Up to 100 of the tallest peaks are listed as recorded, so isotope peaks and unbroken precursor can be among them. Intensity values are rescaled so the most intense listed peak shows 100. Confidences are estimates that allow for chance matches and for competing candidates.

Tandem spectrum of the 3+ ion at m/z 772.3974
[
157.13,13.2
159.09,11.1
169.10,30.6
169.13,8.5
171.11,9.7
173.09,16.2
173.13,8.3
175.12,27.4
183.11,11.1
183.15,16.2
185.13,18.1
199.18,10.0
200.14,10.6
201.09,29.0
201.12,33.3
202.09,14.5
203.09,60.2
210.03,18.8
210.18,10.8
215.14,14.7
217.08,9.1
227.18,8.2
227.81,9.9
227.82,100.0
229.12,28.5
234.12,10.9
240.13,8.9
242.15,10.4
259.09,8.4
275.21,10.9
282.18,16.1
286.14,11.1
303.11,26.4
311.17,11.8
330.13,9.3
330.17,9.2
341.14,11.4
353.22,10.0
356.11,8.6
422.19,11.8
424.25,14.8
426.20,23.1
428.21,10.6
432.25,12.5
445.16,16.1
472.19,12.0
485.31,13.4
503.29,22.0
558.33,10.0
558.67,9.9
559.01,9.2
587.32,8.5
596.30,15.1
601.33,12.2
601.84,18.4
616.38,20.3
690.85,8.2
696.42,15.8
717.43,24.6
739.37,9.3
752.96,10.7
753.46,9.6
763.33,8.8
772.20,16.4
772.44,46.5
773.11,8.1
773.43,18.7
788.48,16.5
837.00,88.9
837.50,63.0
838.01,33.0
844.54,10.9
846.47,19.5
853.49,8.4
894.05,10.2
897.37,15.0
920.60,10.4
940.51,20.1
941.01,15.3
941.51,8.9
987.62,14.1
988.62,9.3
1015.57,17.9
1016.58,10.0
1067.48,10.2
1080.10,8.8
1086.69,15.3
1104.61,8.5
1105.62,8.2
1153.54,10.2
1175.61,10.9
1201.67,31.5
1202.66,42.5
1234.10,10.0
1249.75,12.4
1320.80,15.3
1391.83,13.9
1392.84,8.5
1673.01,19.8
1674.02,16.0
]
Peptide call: GVLDDANVATIAEEAETLAASVR (high)
Mods: none
Elemental formula: C97H163N27O38
Calculated monoisotopic mass: 2314.1652 Da
Error: +2.2 ppm
Share of listed intensity explained: 7%
Backbone bonds with an ion: 6 of 22
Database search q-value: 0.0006
Annotated peaks:
* 175.12 = y1
* 432.25 = y4
* 503.29 = y5
* 616.38 = y6
* 717.43 = y7
* 846.47 = y8

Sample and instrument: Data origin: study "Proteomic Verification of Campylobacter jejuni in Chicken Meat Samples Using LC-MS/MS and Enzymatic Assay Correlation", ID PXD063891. Recorded for this sample: material: bacterial colonies isolated from retail chicken meat; medium: selective agar, microaerobic, 37 °C; extract: whole-cell lysate, in-gel trypsin digest. Proteins were proteolysed with trypsin. Instrument used: Orbitrap Exploris 240.